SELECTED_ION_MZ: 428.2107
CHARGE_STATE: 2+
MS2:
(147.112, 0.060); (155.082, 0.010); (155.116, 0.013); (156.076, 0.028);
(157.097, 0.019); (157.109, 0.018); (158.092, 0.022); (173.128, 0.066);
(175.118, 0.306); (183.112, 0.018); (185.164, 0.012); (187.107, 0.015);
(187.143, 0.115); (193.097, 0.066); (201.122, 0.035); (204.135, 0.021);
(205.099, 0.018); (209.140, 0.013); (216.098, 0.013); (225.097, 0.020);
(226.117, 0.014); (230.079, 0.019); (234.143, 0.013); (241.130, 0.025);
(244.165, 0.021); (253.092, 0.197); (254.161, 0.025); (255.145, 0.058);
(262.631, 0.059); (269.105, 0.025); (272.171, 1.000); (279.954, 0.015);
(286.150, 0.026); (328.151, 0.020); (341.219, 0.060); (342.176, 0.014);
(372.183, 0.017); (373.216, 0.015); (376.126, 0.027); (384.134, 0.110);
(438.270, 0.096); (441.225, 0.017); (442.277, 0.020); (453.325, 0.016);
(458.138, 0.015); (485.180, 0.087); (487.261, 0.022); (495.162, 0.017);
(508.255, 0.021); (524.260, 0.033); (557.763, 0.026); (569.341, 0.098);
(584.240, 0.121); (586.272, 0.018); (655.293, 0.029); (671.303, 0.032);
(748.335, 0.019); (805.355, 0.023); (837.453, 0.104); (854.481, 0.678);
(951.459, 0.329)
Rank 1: VTMHDPR
P(correct): 0.80
Next best: none
Ions assigned: y1-H2O 157.109 | y1-NH3 158.092 | a2 173.128 | y1 175.118 | b2-H2O 183.112 | b2 201.122 | y2-H2O 254.161 | y2-NH3 255.145 | y4++ 262.631 | y2 272.171 | y5++ 328.151 | int. MHD 384.134 | int. TMHD 485.180 | y4 524.260 | y5 655.293

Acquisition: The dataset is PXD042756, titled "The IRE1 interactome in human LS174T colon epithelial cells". The sample comes from Homo sapiens. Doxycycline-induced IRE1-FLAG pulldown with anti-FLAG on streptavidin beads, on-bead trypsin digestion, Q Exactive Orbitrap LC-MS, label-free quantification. Experimental condition: strain: LS174T; material: colon epithelial cell line. Proteolysis was carried out with trypsin. The spectra were recorded on Q Exactive. Fragment m/z values are singly charged equivalents where a charge could be assigned, and as recorded otherwise.